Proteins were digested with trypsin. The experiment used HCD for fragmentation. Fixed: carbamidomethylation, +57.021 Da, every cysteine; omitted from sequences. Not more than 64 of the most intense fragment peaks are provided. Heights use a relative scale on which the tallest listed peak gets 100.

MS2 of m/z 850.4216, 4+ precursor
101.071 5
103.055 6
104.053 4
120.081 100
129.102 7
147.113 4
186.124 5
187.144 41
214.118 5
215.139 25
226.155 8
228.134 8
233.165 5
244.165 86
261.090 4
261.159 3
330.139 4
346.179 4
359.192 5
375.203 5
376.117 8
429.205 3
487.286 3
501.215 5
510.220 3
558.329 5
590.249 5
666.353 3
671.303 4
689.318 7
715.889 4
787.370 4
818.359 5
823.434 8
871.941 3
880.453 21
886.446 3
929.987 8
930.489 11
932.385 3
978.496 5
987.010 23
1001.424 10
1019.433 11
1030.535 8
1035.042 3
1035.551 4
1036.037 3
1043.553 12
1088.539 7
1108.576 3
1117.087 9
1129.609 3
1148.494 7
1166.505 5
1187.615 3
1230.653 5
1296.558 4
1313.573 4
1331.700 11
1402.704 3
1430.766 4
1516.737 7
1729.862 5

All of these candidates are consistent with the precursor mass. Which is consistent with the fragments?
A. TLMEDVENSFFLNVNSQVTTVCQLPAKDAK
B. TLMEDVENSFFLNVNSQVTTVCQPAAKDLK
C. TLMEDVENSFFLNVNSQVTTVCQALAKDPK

TLMEDVENSFFLNVNSQVTTVCQALAKDPK (C). The counts of b and y ions that match are 23 for A, 23 for B and 26 for C.

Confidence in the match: high
Peak annotations:
147.113  y1
244.165  y2
359.192  y3
487.286  y4
558.329  y5
1030.535  y9
1129.609  y10
1230.653  y11
1331.700  y12
666.353  y12 2+
1430.766  y13
715.889  y13 2+
823.434  y15 2+
880.453  y16 2+
929.987  y17 2+
987.010  y18 2+
1043.553  y19 2+
1117.087  y20 2+
215.139  b2
346.179  b3
590.249  b5
689.318  b6
818.359  b7
1019.433  b9
1166.505  b10
1313.573  b11
129.102  y1-H2O
226.155  y2-H2O
871.941  y16-NH3 2+
978.496  y18-NH3 2+
1035.042  y19-NH3 2+
1108.576  y20-NH3 2+
671.303  b6-H2O
1001.424  b9-H2O
1148.494  b10-H2O
187.144  a2
186.124  int NV-CO
214.118  int NV
228.134  int LN
233.165  int FL-CO
261.090  int ME
261.159  int FL
330.139  int NSQ
375.203  int FLN
376.117  int MED
101.071  imm(Q)
104.053  imm(M)
120.081  imm(F)
930.489  y17 2+ iso1
1035.551  y19-NH3 2+ iso1